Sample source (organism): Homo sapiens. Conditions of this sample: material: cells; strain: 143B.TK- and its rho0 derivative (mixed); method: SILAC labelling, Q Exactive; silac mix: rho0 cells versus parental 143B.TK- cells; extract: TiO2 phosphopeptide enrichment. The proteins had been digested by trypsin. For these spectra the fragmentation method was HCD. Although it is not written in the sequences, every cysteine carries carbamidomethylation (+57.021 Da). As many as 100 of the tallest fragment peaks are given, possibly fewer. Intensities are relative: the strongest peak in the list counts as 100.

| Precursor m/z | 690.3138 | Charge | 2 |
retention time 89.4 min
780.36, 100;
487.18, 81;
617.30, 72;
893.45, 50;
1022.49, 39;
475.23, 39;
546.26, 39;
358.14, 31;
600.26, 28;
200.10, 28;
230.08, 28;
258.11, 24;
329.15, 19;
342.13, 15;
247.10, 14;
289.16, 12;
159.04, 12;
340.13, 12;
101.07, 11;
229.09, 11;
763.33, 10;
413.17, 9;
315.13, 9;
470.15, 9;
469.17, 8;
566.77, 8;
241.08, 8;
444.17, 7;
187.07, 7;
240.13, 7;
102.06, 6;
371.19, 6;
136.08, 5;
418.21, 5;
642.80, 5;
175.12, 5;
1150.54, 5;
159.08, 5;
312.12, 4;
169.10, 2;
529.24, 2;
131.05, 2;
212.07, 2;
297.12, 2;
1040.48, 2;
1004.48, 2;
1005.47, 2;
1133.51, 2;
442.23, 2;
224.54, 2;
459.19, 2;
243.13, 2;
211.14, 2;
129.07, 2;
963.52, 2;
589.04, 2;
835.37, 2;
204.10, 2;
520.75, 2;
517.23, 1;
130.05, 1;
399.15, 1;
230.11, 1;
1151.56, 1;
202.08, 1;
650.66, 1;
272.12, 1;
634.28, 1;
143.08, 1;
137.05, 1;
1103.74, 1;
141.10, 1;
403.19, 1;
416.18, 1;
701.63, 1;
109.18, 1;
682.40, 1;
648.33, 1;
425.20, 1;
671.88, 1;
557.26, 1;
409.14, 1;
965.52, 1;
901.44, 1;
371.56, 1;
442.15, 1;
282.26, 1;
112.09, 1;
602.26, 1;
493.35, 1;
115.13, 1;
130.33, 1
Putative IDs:
1. (carb)-DAQELYAAGENR - 99%
Molecular formula: C56H86N18O23; Precursor error: +1.2 ppm; Share of listed intensity explained: 84%; Species: Homo sapiens; Stretches of unproven order: none
Ions assigned: 175.12 -> y1; 289.16 -> y2; 418.21 -> y3; 475.23 -> y4; 546.26 -> y5; 617.30 -> y6; 780.36 -> y7; 893.45 -> y8; 1022.49 -> y9; 1150.54 -> y10; 159.04 -> b1; 230.08 -> b2; 358.14 -> b3; 487.18 -> b4; 600.26 -> b5; 763.33 -> b6; 529.24 -> y5-NH3; 1004.48 -> y9-H2O; 1005.47 -> y9-NH3; 1133.51 -> y10-NH3; 566.77 -> y10-H2O^2; 212.07 -> b2-H2O; 340.13 -> b3-H2O; 469.17 -> b4-H2O; 470.15 -> b4-NH3; 131.05 -> a1; 202.08 -> a2; 459.19 -> a4; 129.07 -> int. AG; 143.08 -> int. AA; 159.08 -> int. GE-CO; 187.07 -> int. GE; 200.10 -> int. AQ; 230.11 -> int. QE-CO; 243.13 -> int. EL; 258.11 -> int. QE; 329.15 -> int. AQE; 371.19 -> int. QEL; 442.23 -> int. AQEL; 101.07 -> Q immonium; 102.06 -> E immonium; 112.09 -> R-NH3 immonium; 136.08 -> Y immonium